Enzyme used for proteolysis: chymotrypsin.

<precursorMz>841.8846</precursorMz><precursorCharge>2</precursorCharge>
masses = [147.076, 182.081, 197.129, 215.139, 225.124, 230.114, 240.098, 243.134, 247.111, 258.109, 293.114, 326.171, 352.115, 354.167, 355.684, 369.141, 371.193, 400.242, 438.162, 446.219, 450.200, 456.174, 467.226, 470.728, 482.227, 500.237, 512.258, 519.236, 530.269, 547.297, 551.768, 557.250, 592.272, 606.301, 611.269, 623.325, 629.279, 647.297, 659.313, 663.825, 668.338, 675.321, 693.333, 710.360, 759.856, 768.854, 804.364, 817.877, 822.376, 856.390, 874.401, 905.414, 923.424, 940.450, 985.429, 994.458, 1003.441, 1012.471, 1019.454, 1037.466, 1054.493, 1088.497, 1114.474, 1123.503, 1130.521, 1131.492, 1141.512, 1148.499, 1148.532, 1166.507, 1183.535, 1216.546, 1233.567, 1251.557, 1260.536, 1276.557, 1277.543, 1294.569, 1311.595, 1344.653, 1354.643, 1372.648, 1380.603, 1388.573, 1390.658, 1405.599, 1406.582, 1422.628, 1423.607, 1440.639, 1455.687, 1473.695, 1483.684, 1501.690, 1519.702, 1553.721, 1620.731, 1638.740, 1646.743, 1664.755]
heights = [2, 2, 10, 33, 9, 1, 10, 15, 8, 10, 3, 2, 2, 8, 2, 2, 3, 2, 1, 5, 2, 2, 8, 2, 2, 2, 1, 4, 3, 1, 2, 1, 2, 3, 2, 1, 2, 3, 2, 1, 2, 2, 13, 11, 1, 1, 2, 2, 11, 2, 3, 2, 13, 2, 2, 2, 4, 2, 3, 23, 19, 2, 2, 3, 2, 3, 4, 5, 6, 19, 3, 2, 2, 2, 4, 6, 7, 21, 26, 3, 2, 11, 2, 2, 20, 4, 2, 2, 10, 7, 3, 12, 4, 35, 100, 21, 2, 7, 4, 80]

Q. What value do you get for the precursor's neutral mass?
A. M = (m/z − 1.00728) × 2 = 1681.755 Da.

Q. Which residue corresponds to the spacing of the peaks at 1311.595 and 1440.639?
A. Taking the difference yields 129.044, in agreement with glutamate (E), residue mass 129.043.

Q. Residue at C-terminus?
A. It is tyrosine (Y).

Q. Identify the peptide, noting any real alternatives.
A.
  ELEQENTESRREY: confident

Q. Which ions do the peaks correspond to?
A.
182.081,y1
215.139,a2
225.124,b2-H2O
230.114,int EQ-CO
240.098,int EQ-H2O
243.134,b2
258.109,int EQ
293.114,y2-H2O
354.167,b3-H2O
371.193,int LEQ
400.242,int SRR
450.200,y3-NH3
467.226,y3
470.728,y7++
482.227,b4-H2O
500.237,b4
519.236,y8-NH3++
592.272,y9++
606.301,y4-NH3
611.269,b5-H2O
623.325,y4
629.279,b5
647.297,y10-H2O++
693.333,y5-NH3
710.360,y5
768.854,y12-NH3++
822.376,y6-NH3
923.424,y7-NH3
940.450,y7
1037.466,y8-NH3
1054.493,y8
1166.507,y9-NH3
1183.535,y9
1216.546,b10
1294.569,y10-NH3
1311.595,y10
1344.653,a11
1354.643,b11-H2O
1372.648,b11
1422.628,y11-H2O
1423.607,y11-NH3
1440.639,y11
1473.695,a12
1483.684,b12-H2O
1501.690,b12
1553.721,y12

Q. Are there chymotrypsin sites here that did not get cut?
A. 1 skipped, after L2.

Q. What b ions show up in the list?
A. b2, b4, b5, b10, b11 and b12.